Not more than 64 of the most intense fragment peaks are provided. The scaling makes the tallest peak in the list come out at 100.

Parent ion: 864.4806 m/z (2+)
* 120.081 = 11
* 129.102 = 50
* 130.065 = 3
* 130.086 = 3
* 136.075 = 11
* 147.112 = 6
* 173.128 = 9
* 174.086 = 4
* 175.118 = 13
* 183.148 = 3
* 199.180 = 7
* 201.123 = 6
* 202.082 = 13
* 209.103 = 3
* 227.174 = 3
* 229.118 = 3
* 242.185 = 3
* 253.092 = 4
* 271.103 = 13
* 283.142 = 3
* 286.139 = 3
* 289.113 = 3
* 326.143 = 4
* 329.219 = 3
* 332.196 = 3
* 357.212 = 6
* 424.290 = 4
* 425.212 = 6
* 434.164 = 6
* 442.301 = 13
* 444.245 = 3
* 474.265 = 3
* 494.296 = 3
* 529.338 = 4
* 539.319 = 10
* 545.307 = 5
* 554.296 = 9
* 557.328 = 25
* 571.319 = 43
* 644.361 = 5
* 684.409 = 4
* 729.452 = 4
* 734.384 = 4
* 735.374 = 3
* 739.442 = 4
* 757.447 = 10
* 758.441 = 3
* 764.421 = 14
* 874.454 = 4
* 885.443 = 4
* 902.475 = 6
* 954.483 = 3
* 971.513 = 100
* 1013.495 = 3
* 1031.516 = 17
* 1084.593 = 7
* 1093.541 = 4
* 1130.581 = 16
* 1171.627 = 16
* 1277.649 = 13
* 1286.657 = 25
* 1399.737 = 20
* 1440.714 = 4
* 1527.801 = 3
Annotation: y1 +R 175.118, y4 +ALD 474.265, y5 +A 545.307, y8 +SIE 874.454, y9 +P 971.513, y10 +I 1084.593, y11 +S 1171.627, y12 +D 1286.657, y13 +L 1399.737, y14(2+) +K 764.421, b2 +SI 201.123, b3 +K 329.219, b4 +L 442.301, b5 +D 557.328, b6 +S 644.361, b7 +I 757.447, y9-NH3 954.483, b4-H2O 424.290, b5-H2O 539.319, a2 173.128, a7 729.452, int LD 229.118, int IK 242.185, int KLD 357.212, int KLDS 444.245
Proposed peptide: SIKLDSIPSIEAALDR 99%
PTMs: none
Formula: C75H130N20O26
Calculated monoisotopic mass: 1726.9465 Da
Mass error: +0.1 ppm
Explained intensity: 51%
Bonds covered: 10 of 15
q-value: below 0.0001
Protein: Phosphoribosylformylglycinamidine synthase (A0A7M7QV66)
Position in protein: 649-664
Stretches of unproven order: S1-I2, S9-E11, A13-D15

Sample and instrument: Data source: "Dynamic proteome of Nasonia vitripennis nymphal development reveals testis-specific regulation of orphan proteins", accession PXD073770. Species: Nasonia vitripennis. The proteins were cleaved with trypsin. The instrument used was Q Exactive HF.